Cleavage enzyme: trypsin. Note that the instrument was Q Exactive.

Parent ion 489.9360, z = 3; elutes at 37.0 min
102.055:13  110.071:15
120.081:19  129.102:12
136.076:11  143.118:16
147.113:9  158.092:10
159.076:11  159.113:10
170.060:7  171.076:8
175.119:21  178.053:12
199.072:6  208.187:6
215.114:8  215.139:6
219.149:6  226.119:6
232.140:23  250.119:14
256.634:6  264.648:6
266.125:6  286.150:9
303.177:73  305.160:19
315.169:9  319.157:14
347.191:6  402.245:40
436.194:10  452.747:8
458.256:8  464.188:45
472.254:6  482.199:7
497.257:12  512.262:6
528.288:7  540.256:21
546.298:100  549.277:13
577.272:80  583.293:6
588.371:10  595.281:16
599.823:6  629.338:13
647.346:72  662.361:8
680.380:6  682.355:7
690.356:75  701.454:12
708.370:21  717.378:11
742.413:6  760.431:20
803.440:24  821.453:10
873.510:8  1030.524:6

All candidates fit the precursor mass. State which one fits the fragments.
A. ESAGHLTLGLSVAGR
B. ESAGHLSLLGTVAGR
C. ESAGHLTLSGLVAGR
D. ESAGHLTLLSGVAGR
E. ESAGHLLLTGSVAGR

Answer E: ESAGHLLLTGSVAGR.

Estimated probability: 0.99
Marked peaks:
  102.055 a1
  110.071 H immonium
  158.092 y1-NH3
  159.076 SA internal
  175.119 y1
  199.072 b2-H2O
  215.114 y2-NH3
  215.139 LT internal
  232.140 y2
  264.648 y6-H2O 2+
  266.125 AGH internal
  286.150 y3-NH3
  303.177 y3
  315.169 y7-H2O 2+
  402.245 y4
  452.747 b9-H2O 2+
  464.188 b5-H2O
  472.254 y5-NH3
  482.199 b5
  528.288 y6-H2O
  546.298 y6
  577.272 b6-H2O
  595.281 b6
  629.338 y7-H2O
  647.346 y7
  690.356 b7-H2O
  708.370 b7
  742.413 y8-H2O
  760.431 y8
  803.440 b8-H2O
  821.453 b8
  873.510 y9